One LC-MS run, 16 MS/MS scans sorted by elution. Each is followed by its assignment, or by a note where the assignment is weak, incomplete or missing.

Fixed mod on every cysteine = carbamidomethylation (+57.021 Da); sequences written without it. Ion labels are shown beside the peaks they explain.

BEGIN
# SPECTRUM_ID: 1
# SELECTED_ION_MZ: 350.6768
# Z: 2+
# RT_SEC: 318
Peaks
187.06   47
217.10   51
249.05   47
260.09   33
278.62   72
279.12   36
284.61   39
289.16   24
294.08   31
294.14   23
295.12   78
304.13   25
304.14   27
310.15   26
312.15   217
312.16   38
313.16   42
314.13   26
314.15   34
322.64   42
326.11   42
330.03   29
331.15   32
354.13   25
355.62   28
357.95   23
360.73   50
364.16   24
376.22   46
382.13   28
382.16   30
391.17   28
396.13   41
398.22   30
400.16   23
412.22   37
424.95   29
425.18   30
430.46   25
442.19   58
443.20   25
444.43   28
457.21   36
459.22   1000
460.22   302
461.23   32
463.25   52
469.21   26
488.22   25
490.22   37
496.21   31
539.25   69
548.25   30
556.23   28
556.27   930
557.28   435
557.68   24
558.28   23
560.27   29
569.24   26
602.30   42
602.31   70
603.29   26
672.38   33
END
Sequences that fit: not identified

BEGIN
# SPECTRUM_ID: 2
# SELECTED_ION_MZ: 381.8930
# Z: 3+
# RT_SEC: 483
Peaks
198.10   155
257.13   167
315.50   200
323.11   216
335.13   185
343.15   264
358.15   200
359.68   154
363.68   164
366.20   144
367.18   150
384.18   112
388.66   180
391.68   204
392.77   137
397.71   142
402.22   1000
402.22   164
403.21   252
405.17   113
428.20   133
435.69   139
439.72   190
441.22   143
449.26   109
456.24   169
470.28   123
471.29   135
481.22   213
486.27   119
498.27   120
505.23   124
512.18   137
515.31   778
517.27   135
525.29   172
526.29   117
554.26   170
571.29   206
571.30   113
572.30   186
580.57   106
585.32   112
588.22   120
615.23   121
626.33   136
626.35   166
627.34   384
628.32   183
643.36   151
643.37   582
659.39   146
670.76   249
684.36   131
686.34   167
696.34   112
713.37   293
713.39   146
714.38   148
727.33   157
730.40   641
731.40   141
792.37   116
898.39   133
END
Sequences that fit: no peptide assigned

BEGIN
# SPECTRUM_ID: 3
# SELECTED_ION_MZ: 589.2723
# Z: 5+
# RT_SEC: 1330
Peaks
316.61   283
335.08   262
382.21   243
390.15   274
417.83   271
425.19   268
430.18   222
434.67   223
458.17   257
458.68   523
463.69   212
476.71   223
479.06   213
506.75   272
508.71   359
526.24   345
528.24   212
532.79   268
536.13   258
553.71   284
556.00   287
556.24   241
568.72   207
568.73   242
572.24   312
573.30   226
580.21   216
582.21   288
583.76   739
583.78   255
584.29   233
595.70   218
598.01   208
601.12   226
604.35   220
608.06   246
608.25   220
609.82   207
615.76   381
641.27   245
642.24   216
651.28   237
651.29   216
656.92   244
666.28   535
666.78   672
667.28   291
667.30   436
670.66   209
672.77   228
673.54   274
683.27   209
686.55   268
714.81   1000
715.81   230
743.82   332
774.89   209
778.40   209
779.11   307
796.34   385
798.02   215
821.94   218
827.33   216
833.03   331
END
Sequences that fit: unassigned

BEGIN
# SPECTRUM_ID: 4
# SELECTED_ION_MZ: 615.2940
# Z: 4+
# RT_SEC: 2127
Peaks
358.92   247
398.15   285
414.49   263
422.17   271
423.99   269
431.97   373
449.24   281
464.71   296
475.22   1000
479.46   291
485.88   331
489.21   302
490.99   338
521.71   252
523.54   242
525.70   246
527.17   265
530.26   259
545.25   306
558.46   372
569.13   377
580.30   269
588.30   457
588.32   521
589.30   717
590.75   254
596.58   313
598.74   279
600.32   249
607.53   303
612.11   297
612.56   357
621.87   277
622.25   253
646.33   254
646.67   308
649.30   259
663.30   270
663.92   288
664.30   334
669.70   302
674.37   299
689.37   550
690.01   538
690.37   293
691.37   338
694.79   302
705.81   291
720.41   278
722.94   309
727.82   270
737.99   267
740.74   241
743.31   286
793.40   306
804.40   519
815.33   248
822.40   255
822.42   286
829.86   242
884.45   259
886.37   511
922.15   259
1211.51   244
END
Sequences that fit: unknown

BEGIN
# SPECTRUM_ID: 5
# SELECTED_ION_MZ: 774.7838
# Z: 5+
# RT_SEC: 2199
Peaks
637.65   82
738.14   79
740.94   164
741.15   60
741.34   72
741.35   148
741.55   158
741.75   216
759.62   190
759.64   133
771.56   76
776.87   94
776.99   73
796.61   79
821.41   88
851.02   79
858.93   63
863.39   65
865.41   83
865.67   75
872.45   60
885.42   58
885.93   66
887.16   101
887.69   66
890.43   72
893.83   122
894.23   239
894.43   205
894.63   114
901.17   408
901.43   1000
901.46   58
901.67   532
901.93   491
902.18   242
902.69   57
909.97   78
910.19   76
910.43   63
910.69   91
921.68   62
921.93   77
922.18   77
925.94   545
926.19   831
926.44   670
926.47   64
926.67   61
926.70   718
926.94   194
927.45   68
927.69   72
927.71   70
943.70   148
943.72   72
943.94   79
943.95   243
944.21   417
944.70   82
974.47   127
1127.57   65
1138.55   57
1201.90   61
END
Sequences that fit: unidentified

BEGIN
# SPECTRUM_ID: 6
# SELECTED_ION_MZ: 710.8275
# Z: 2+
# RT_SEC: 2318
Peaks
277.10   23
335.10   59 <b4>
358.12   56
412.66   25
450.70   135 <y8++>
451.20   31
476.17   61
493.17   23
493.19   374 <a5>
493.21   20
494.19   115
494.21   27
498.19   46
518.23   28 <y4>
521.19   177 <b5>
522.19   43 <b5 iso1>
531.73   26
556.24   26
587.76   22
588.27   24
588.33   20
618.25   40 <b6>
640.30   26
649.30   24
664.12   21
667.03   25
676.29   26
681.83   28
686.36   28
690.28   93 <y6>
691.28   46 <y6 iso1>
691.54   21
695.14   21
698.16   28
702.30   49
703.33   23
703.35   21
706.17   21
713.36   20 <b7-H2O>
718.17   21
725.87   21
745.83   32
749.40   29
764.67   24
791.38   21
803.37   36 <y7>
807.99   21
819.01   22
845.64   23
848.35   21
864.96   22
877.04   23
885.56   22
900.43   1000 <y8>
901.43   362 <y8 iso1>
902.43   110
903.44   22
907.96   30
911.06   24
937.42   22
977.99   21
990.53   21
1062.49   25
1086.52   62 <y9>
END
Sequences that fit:
1. YGGGWPLGDDLDR - probable
Calculated mass: 1419.6419 Da
From protein: Chlorophyll a/b binding protein (LHCPII, Q39726)
Protein positions: 280-292
Stretches of unproven order: Y1-G4, G8-D9, D10-R13

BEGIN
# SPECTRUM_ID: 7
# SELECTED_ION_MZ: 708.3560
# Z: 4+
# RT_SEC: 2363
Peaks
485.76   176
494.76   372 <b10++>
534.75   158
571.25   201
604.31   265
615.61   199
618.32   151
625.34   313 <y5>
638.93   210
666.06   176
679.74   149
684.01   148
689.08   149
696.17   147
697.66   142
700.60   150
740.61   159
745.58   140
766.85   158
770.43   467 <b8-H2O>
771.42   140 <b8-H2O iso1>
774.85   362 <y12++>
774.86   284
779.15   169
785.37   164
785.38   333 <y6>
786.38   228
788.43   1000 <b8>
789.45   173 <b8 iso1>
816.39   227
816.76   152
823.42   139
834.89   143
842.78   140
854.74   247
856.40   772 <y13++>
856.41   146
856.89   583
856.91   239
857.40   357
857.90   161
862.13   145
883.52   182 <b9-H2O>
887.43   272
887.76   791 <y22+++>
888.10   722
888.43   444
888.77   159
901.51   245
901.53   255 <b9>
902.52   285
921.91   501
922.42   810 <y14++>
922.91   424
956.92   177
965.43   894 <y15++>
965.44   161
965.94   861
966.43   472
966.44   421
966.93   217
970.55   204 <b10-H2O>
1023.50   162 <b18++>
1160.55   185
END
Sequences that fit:
1. GITIKSTSISMYYRVSEECVEHLK - probable
Calculated mass: 2829.4041 Da
From protein: Elongation factor 2 (EF2, Q9M655)
Protein positions: 38-61
Stretches of unproven order: G1-I2, T3-S8, Y13-E18, V20-K24

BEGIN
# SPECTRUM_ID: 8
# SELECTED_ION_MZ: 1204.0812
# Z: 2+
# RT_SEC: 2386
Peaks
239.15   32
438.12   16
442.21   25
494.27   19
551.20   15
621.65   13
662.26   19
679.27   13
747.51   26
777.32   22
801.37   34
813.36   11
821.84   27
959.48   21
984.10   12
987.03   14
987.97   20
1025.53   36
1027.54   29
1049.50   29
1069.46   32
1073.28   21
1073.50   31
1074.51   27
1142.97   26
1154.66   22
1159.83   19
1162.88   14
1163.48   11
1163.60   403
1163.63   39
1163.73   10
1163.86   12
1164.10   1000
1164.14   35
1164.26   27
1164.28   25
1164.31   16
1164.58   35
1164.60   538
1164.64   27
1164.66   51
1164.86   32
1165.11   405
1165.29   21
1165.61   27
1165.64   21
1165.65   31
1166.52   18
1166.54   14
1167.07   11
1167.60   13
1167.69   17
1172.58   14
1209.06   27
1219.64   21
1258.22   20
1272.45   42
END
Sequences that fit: no peptide assigned

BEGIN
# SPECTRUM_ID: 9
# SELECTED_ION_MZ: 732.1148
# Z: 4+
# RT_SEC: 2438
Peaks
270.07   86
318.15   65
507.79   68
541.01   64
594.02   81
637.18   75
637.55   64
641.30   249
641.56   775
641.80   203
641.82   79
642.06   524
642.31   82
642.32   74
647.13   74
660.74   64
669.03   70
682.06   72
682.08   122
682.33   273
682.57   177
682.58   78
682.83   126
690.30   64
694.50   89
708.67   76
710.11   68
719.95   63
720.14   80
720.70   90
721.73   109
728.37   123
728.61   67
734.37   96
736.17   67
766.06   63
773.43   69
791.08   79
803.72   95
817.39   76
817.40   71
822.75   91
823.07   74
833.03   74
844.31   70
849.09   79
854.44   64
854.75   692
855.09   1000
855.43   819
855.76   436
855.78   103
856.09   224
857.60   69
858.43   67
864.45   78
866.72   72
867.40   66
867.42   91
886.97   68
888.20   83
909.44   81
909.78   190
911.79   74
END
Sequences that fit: no confident match

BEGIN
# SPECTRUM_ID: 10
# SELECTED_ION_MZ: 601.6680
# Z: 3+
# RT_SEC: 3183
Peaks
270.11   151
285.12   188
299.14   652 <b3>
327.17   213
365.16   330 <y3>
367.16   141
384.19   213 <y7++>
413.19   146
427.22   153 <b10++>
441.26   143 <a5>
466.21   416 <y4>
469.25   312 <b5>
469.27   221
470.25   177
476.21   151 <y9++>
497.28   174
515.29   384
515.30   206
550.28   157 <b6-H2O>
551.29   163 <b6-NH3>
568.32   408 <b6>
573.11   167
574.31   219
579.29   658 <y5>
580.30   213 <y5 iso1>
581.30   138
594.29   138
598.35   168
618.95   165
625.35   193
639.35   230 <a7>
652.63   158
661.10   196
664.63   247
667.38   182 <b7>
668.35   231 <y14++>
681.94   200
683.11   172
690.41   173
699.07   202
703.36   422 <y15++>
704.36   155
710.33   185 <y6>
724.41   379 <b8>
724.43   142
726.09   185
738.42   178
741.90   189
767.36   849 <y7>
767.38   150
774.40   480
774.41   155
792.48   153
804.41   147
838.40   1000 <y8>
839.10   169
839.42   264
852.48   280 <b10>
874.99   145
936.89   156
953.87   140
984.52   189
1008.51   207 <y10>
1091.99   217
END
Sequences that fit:
1. ALNVAVVGAGLAGMITAM(+15.99)K - confident
Calculated mass: 1801.9794 Da
From protein: Zeta-carotene desaturase, chloroplastic/chromoplastic (crtQ, A0A455R611)
Protein positions: 170-188
Stretches of unproven order: A1-N3, A17-K19

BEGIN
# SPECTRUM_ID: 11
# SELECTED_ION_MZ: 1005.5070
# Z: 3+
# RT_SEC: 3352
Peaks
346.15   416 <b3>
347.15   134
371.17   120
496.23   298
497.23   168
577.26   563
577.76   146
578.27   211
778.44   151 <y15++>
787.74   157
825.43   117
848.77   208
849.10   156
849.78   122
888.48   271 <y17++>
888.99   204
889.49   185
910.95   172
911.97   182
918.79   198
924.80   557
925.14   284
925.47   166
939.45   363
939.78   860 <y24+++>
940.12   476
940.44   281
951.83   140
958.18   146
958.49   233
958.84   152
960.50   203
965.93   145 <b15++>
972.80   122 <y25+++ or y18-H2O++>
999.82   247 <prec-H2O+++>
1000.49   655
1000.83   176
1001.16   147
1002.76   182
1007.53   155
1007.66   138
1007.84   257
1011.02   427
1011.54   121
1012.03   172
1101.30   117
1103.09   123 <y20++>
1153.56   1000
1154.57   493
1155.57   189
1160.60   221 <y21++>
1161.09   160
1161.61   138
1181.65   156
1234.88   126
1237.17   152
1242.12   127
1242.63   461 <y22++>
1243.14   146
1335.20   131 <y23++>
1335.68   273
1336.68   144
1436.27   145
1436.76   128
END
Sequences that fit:
1. VVM(+15.99)WYDNEWGYSQRVVDLTAVVAGKL - probable
Calculated mass: 3013.5008 Da
Stretches of unproven order: N7-W9, G10-Y11, S12-V15, V16-L26

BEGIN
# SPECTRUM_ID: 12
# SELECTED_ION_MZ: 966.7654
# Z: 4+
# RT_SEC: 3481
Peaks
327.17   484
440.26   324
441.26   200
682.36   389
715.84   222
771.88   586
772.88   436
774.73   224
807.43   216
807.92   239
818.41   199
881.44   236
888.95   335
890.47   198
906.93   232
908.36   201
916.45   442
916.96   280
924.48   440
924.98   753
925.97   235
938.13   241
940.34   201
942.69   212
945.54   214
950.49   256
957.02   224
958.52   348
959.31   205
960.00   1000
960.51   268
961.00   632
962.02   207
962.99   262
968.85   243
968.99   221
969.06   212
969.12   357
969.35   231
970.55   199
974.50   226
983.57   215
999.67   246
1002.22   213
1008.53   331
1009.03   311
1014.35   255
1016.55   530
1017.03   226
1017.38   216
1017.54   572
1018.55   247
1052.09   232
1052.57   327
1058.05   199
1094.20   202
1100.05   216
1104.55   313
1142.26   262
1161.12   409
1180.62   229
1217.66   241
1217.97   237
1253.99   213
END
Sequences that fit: none found

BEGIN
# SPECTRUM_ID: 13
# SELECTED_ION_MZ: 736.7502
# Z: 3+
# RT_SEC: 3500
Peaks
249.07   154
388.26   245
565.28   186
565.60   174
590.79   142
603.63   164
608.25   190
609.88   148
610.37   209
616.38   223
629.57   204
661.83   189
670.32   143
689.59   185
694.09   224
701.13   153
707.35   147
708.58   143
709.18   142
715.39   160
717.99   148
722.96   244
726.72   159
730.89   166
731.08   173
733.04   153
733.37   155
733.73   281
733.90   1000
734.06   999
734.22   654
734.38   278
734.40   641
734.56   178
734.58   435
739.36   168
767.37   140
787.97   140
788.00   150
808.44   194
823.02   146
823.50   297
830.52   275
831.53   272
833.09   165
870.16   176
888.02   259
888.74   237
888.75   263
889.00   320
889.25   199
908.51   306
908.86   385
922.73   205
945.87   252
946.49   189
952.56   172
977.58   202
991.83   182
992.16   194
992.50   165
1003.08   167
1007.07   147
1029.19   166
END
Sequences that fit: no reliable match

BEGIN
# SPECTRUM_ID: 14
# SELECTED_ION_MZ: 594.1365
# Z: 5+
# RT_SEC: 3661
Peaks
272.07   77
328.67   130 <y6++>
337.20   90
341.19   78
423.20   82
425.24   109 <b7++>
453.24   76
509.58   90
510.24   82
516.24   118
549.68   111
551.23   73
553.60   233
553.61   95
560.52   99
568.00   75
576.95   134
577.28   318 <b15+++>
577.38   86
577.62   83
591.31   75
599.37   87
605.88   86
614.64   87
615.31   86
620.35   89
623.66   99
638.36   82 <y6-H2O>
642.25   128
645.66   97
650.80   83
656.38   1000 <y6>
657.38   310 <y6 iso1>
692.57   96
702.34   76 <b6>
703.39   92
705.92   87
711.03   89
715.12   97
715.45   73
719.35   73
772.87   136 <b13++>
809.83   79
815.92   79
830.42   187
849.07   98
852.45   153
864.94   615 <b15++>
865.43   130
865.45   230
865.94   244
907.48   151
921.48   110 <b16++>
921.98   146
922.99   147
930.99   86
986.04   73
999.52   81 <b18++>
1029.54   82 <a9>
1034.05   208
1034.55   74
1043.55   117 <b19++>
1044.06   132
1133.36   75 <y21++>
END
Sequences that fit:
1. MRVSEVFHARLSMLAIVGSILPELLGK - probable
Calculated mass: 2965.6609 Da
From protein: Chloroplast light-harvesting complex I protein (Lhca5, A8HPC6)
Protein positions: 791-817
Stretches of unproven order: M1-V6, H8-M13, L14-A15, V17-G18, P22-K27

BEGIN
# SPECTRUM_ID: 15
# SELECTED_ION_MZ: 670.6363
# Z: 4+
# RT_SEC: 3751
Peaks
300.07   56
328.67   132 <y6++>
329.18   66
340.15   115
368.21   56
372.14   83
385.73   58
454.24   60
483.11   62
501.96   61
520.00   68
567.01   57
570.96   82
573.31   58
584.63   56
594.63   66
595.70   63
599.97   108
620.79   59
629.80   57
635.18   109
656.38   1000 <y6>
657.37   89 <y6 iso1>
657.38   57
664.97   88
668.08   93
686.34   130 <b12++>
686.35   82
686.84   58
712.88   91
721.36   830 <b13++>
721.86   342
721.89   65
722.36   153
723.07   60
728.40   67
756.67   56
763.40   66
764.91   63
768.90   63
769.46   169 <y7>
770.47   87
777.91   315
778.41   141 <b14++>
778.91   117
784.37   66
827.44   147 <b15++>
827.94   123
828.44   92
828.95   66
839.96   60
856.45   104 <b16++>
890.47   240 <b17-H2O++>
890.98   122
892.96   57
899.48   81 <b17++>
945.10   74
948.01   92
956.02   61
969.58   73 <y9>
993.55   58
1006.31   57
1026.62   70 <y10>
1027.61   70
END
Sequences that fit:
1. VSEVFHARLSMLAIVGSILPELLGK - probable
Calculated mass: 2678.5193 Da
From protein: Chloroplast light-harvesting complex I protein (Lhca5, A8HPC6)
Protein positions: 793-817
Stretches of unproven order: V1-L12, P20-K25

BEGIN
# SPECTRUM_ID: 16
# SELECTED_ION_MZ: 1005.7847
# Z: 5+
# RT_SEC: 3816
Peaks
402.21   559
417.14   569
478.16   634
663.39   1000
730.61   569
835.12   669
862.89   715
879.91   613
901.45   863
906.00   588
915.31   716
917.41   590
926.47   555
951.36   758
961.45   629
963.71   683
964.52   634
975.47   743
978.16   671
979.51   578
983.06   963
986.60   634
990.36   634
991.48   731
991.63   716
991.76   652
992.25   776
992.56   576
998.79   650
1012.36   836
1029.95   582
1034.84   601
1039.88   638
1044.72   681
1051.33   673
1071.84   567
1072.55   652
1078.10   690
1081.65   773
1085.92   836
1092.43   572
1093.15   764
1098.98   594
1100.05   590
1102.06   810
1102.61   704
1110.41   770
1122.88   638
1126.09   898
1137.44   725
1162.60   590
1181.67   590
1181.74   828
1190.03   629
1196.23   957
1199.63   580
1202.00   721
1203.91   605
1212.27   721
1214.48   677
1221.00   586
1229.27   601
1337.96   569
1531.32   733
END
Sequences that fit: no peptide assigned

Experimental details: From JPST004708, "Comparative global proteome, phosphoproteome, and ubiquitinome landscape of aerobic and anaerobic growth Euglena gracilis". Source species: Euglena gracilis. Sample conditions: strain: NIES-48; material: cells; treatment: aerobic; medium: nitrogen-free modified Cramer-Myers medium pH 3.5; extract: K-epsilon-GG ubiquitin remnant peptide enrichment; method: timsTOF HT, 60 min gradient, DDA. Enzyme used for proteolysis: trypsin. Fragment masses are of low resolution, good to about 0.5 m/z.